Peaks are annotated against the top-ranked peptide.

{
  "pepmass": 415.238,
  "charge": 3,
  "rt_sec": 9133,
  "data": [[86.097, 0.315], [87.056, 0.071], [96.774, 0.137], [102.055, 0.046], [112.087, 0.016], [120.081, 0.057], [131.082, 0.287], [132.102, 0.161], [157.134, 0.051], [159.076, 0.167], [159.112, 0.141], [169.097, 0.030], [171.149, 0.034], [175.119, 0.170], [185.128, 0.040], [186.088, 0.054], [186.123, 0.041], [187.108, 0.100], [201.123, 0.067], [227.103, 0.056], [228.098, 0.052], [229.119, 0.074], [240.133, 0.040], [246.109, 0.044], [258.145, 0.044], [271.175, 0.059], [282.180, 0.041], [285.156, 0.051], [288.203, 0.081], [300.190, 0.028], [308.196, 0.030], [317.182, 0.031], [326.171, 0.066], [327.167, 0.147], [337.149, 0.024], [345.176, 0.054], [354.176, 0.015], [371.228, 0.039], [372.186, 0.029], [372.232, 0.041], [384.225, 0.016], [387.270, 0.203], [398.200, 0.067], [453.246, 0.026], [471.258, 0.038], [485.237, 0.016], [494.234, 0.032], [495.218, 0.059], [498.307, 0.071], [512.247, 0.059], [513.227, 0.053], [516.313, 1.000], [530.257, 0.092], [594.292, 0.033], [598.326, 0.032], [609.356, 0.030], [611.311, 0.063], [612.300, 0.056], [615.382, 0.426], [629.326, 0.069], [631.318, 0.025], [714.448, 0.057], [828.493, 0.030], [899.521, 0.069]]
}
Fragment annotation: 86.097 is Imm-L/I, 87.056 is Imm-N, 102.055 is Imm-E, 112.087 is Imm-R-NH3, 131.082 is a2+, 159.076 is b2+, 159.112 is int SV-CO, 169.097 is int SV-H2O, 175.119 is y1+, 186.088 is int AN, 187.108 is int SV, 201.123 is int VE-CO, 228.098 is b3-H2O+, 229.119 is int VE, 240.133 is int ASV-H2O, 246.109 is b3+, 258.145 is int ASV, 271.175 is y2-NH3+, 285.156 is int VAN, 288.203 is y2+, 308.196 is y5++, 317.182 is a4+, 327.167 is b4-H2O+, 345.176 is b4+, 372.186 is int SVAN, 384.225 is int VANV, 387.270 is y3+, 398.200 is b5-H2O+, 498.307 is y4-H2O+, 512.247 is b6-H2O+, 513.227 is b6-NH3+, 516.313 is y4+, 530.257 is b6+, 611.311 is b7-H2O+, 612.300 is b7-NH3+, 615.382 is y5+, 629.326 is b7+, 714.448 is y6+, 828.493 is y7+
Peptide call: SASVANVVEVLR (very high)
Mods: none
Matched intensity: 79%
Cleavages seen: 10 of 11
Measured neutral mass: 1242.692 Da

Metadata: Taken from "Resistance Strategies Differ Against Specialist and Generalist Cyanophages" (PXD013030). Sample details: organism: Synechococcus; treatment: cyanophage infection. Protease used: trypsin. Data were collected with HCD fragmentation on Q Exactive.